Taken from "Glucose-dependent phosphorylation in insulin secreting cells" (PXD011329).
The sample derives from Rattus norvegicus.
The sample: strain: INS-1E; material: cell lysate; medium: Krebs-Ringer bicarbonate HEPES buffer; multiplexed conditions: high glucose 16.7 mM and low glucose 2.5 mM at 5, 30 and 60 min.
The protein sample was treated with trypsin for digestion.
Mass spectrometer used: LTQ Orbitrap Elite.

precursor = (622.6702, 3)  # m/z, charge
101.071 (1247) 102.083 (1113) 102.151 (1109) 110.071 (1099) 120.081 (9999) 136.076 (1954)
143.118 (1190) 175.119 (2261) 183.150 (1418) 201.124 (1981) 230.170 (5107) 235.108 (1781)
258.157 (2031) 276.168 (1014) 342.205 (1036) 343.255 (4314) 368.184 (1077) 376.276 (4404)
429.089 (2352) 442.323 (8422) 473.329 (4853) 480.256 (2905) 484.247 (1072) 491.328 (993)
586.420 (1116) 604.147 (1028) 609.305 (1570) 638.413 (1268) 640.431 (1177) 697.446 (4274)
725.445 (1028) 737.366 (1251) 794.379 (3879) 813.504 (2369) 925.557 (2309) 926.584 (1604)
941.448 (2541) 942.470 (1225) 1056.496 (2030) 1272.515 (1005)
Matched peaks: immonium Q (101.071), immonium F (120.081), y1 (175.119), whole tag (230.170), y2-H2O (258.157), y2 (276.168), b1 (343.255), b2 (442.323), y4 (480.256), y5 (609.305), b4 (640.431), b5 (697.446), y6 (737.366), y7 (794.379), b7 (925.557), y8 (941.448)
Sequence: (+229.16)-LVPTGLDFGQEGFTR
Certainty: firm
Modifications: a TMT 6/10/11-plex tag on the N-terminus
Elemental formula: C82[13C]4H133N20[15N]O25
Monoisotopic mass: 1864.9886 Da
Matched intensity: 58%
Species: Rattus norvegicus
Observed mass: 1864.989 Da
Order not shown by the fragments: P3-T4, L6-D7, G12-F13